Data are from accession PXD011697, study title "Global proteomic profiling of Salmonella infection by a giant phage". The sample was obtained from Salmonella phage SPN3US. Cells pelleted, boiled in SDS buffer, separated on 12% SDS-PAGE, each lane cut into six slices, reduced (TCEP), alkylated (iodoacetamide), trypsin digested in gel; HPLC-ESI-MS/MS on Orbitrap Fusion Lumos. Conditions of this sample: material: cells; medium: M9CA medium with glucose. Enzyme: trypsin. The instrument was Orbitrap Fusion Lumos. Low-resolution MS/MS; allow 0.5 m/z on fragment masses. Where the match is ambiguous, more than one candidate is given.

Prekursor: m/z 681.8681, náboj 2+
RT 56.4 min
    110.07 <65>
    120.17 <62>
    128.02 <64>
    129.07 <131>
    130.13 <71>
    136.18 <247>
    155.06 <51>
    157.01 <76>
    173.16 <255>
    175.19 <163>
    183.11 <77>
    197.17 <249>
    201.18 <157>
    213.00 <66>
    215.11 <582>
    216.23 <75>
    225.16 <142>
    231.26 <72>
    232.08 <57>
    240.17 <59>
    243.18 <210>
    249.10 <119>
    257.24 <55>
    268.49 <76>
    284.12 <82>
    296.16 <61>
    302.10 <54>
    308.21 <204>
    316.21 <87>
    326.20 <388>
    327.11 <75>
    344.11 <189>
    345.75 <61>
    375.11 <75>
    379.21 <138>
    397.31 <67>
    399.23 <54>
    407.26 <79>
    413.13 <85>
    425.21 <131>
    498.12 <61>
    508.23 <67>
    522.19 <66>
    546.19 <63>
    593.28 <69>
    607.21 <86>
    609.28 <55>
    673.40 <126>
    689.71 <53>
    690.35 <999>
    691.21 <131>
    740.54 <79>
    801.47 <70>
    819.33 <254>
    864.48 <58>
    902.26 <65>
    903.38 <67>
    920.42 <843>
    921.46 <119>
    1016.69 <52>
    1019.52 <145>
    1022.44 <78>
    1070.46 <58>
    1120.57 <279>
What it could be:
  EITVTEPAFVTR | 0.99
Theoretical neutral mass: 1361.7191 Da
Cleavages seen: 9 of 11
Measured neutral mass: 1361.722 Da
Residues whose order the peaks leave open: E1-I2, V10-T11
Labelled peaks: 120.17 [imm(F)], 157.01 [y1-H2O], 175.19 [y1], 215.11 [a2], 225.16 [b2-H2O], 243.18 [b2], 316.21 [a3], 326.20 [b3-H2O], 344.11 [b3], 345.75 [y6 2+], 375.11 [y3], 425.21 [b4-H2O], 522.19 [y4], 593.28 [y5], 690.35 [y6], 691.21 [y6 isotope], 801.47 [y7-H2O], 819.33 [y7], 903.38 [y8-NH3], 920.42 [y8], 921.46 [y8 isotope], 1019.52 [y9], 1120.57 [y10]